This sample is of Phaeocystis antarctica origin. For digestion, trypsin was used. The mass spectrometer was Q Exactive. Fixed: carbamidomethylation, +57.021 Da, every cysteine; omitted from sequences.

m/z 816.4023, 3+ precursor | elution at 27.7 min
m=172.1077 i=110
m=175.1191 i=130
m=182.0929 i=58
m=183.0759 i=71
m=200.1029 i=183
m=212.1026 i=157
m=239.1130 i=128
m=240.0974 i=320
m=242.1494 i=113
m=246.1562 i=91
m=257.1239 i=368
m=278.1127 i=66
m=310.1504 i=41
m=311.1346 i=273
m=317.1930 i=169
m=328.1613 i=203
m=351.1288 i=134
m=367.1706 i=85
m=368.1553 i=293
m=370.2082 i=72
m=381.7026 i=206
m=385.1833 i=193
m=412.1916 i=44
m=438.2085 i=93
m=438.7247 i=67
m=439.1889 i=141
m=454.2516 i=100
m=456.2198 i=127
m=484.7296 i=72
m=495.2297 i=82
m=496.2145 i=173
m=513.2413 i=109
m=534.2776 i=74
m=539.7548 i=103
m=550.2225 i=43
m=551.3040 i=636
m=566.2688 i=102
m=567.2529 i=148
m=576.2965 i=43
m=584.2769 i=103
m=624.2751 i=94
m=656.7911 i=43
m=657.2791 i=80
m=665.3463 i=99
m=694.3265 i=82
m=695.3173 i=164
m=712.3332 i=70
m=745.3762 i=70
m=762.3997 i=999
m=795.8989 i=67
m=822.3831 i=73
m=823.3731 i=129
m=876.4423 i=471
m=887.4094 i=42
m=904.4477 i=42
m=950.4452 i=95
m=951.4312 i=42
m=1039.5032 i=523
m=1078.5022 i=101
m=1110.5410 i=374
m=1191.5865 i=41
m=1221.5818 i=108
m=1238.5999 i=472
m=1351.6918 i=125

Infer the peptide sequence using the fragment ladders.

With a charge of 3+, the precursor at m/z 816.4023 amounts to 2446.185 Da as a neutral molecule.

y ions in order from the C-terminus, measured from water plus a proton (19.018):
y1 175.1191: +156.1013 = R
y2 246.1562: +71.0371 = A
y3 317.1930: +71.0368 = A
y4 454.2516: +137.0586 = H
y5 551.3040: +97.0524 = P
y6 665.3463: +114.0423 = N
y7 762.3997: +97.0534 = P
y8 876.4423: +114.0426 = N
y9 1039.5032: +163.0609 = Y
y10 1110.5410: +71.0378 = A
y11 1238.5999: +128.0589 = Q
y12 1351.6918: +113.0919 = L/I
How far from the last y ion to MH+? 1095.50 = an open gap

b series, read from the N-terminus, beginning at a proton (1.007):
b2 200.1029: +199.0956 = a gap (could be A + Q, in either order)
b3 328.1613: +128.0584 = Q
b4 456.2198: +128.0585 = Q
b5 584.2769: +128.0571 = Q
b6 712.3332: +128.0563 = Q

From b 712.3332, y 1351.6918 and the neutral mass: 384.17 = an open gap

Combined: [gap 199.0956]QQQQ[gap 384.17]LQAYNPNPHAAR. These steps give only the mass of each gap. L stands for leucine or isoleucine, which have the same mass.

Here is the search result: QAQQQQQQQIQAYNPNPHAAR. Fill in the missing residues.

199.0956 Da is QA, whose residues add up to 199.096.
384.17 Da is QQQ, whose residues add up to 384.176.
Total: 2446.185 Da calculated, 2446.185 Da from the precursor.

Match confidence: 0.99
Fragment annotation: a2 = 172.1077, y1 = 175.1191, b2-H2O = 182.0929, b2-NH3 = 183.0759, b2 = 200.1029, internal-NP = 212.1026, internal-QI = 242.1494, y2 = 246.1562, internal-QQ = 257.1239, internal-YN = 278.1127, b3-H2O = 310.1504, b3-NH3 = 311.1346, y3 = 317.1930, b3 = 328.1613, internal-QQI = 370.2082, y7++ = 381.7026, internal-QQQ = 385.1833, b4-H2O = 438.2085, y8++ = 438.7247, b4-NH3 = 439.1889, y4 = 454.2516, b4 = 456.2198, internal-QQQQ = 513.2413, y5-NH3 = 534.2776, y5 = 551.3040, b5-H2O = 566.2688, b5-NH3 = 567.2529, b5 = 584.2769, y6 = 665.3463, b6-H2O = 694.3265, b6 = 712.3332, y7-NH3 = 745.3762, y7 = 762.3997, y14-NH3++ = 795.8989, b7-H2O = 822.3831, b7-NH3 = 823.3731, y8 = 876.4423, b8-H2O = 950.4452, b8-NH3 = 951.4312, y9 = 1039.5032, b9-H2O = 1078.5022, y10 = 1110.5410, b10-H2O = 1191.5865, y11-NH3 = 1221.5818, y11 = 1238.5999, y12 = 1351.6918